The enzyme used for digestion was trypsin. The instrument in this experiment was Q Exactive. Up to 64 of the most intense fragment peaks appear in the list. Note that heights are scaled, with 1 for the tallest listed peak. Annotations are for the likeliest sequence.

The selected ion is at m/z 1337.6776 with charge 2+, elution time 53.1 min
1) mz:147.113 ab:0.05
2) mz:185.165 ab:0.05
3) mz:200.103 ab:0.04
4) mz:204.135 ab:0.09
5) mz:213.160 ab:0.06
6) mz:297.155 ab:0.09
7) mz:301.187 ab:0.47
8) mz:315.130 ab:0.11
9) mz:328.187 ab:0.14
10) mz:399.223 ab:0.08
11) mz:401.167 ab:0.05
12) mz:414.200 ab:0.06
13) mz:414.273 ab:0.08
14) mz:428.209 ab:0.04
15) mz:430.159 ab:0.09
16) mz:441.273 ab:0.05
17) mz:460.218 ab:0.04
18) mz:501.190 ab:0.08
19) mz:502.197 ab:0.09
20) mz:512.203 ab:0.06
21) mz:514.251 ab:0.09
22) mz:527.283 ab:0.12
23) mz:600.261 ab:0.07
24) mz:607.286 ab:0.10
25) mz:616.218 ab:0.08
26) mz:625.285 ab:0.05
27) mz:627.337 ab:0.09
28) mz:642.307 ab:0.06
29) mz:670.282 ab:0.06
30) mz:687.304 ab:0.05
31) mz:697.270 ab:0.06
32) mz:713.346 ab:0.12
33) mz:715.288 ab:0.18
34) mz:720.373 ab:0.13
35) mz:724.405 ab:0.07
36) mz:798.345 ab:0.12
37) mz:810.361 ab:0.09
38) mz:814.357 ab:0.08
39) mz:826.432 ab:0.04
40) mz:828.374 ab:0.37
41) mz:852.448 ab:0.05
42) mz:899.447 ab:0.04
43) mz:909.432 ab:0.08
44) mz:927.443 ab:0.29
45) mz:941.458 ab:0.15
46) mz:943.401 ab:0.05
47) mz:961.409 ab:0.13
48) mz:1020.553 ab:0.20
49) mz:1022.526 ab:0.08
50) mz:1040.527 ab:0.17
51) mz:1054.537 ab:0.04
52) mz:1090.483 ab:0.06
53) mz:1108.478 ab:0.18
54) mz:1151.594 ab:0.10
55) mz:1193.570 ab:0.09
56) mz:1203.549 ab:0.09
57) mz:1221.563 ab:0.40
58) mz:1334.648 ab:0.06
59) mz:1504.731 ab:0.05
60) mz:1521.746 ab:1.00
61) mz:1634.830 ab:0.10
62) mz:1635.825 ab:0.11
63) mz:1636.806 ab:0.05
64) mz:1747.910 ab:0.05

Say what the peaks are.
y(1) = 147.113, y(2) = 204.135, y(3) = 301.187, y(4) = 414.273, y(6) = 724.405, y(9) = 1020.553, y(10) = 1151.594, y(14) = 1521.746, y(15) = 1634.830, y(16) = 1747.910, b(2) = 213.160, b(3) = 328.187, b(4) = 399.223, b(5) = 527.283, b(7) = 713.346, b(8) = 828.374, b(9) = 927.443, b(10) = 1040.527, b(8)-H2O = 810.361, b(9)-H2O = 909.432, a(2) = 185.165, a(9) = 899.447, AQ internal = 200.103, PAQ internal = 297.155, DAQ internal = 315.130, GEDV internal = 401.167, VDAQ internal = 414.200, QGED internal = 430.159, DVLI internal = 441.273, PAQY internal = 460.218, PGTDM internal = 502.197, PAQYF internal = 607.286, PAQYFL internal = 720.373, y(15) isotope = 1635.825

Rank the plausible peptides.
1. IVDAQGEDVLIPGTDMPAQYFLPGK (prob. 99%)

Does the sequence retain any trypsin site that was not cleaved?
None were missed.

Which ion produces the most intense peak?
At m/z 1521.746 the ion is y(14), which denotes the last 14 residues (PGTDMPAQYFLPGK), charge 1+.

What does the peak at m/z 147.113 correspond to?
m/z 147.113 represents y(1), namely the last residue (K), charge 1+.